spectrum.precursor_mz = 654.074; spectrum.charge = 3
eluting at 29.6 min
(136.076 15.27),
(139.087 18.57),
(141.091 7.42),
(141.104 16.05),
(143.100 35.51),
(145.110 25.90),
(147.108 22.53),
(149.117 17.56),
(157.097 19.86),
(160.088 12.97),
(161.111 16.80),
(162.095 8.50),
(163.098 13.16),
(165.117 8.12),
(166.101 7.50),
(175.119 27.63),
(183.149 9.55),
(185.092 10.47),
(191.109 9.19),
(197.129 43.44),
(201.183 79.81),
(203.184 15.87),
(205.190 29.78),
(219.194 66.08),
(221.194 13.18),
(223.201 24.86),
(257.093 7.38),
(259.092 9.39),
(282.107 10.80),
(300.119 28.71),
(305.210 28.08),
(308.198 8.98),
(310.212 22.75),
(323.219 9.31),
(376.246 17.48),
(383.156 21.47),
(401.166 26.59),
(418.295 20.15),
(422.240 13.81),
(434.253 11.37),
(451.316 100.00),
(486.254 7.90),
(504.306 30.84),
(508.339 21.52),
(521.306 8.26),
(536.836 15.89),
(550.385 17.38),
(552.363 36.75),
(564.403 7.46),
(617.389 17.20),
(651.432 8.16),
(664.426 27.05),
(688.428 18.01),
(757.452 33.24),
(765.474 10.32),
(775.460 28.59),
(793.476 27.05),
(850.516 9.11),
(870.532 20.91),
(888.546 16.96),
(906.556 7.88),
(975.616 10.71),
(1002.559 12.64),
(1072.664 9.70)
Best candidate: [iTRAQ8plex]-AQLASLPPLNVTK[iTRAQ8plex]
Certainty: 99%
Also possible: -
Monoisotopic mass: 1959.1978 Da | Backbone bonds with an ion: 11 of 12 | Observed mass: 1959.200 Da
Fragment matches:
mz,ion
451.316,y1
552.363,y2
651.432,y3
765.474,y4
975.616,y6
1072.664,y7
536.836,y7 2+
376.246,b1
504.306,b2
617.389,b3
688.428,b4
775.460,b5
888.546,b6
757.452,b5-H2O
870.532,b6-H2O
308.198,LPP internal
422.240,PPLN internal
521.306,PPLNV internal
305.210,tag ion

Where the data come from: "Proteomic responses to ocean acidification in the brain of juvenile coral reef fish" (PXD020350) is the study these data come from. organism=Acanthochromis polyacanthus. The sample: material: whole brain; time: juvenile, 5 weeks old; extract: protein, tryptic peptides, SCX fractionated; mixed channels: control and elevated CO2 (short-term, long-term, inter-generational) for sensitive and tolerant parental phenotypes. Enzyme used for proteolysis: trypsin. MS/MS acquired on Q Exactive HF.